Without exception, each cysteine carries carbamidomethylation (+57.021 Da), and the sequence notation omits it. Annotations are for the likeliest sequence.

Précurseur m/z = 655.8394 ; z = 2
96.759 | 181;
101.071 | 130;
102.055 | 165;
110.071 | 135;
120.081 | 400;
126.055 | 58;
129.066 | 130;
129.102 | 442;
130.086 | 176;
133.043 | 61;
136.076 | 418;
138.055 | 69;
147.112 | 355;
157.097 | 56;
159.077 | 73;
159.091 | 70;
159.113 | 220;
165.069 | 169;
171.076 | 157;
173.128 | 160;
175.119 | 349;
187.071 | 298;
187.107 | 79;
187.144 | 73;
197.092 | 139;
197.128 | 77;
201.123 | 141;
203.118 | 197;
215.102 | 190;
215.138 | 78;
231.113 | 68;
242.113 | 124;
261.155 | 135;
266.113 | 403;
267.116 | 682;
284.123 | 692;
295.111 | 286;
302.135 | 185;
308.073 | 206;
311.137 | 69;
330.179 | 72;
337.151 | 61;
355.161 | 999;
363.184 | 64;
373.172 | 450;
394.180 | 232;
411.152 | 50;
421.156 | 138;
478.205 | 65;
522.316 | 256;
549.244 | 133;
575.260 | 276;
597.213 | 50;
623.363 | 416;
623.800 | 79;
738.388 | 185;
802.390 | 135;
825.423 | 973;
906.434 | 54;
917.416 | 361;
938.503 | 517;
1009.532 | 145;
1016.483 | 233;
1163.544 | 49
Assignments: y1 175.12, y4 522.32, y5 623.36, y6 738.39, y7 825.42, y8 938.50, y9 1009.53, b2 215.10, b3 302.14, b4 373.17, b2-H2O 197.09, b3-H2O 284.12, b4-H2O 355.16, a2 187.11, int. SA 159.08, int. IS-CO 173.13, int. IS 201.12, H immonium 110.07
Match: [+42.0106]-ATSAISDTPHLR
Certainty: almost certain
Not ruled out: -
Calculated monoisotopic mass: 1309.6626 Da | Matched intensity: 43% | Source protein: Galactose-1-phosphate uridylyltransferase (TRIADDRAFT_30823, B3S7Z6) | Measured neutral mass: 1309.664 Da | Residues the ladder does not order: A1-T2, P9-L11
Probably mixed in: M[+15.9949]FVDLNPDSEK, 2+, precursor 655.80. Ions: y1 147.11, b2 295.11, b3 394.18, y7 802.39, y8 917.42, y9 1016.48

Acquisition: Species: Trichoplax sp. H2. Digestion of the proteins employed trypsin. Peptides were fragmented with HCD and the spectra were recorded on Q Exactive.